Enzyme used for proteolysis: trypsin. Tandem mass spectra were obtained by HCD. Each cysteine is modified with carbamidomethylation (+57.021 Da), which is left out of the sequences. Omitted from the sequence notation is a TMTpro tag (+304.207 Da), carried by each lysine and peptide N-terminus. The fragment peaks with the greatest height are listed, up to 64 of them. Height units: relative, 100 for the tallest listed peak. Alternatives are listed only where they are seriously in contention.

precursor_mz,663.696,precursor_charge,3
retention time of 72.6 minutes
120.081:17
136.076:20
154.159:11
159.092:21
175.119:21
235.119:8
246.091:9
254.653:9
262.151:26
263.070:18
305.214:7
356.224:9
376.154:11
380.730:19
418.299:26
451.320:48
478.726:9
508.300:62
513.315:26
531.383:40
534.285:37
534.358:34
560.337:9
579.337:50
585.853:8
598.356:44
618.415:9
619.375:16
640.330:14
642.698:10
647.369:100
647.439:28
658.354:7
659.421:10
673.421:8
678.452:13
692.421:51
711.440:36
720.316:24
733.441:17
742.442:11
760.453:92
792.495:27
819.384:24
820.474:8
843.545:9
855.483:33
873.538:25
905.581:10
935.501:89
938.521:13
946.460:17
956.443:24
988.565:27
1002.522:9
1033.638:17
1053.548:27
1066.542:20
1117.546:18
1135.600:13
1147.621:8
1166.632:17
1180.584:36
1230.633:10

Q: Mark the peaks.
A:
* 120.081 = imm(F)
* 175.119 = y_1
* 262.151 = y_2
* 305.214 = intact tag
* 418.299 = b_1
* 478.726 = y_8²⁺
* 531.383 = b_2
* 585.853 = b_7²⁺
* 678.452 = b_3
* 720.316 = y_6
* 792.495 = b_4
* 819.384 = y_7
* 905.581 = b_5
* 956.443 = y_8
* 1033.638 = b_6

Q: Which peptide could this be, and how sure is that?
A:
1) LLFNLQHVEEAESR (99%)

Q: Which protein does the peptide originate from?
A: Protein EFR3 homolog B (Efr3b, Q6ZQ18), residues 200 to 213.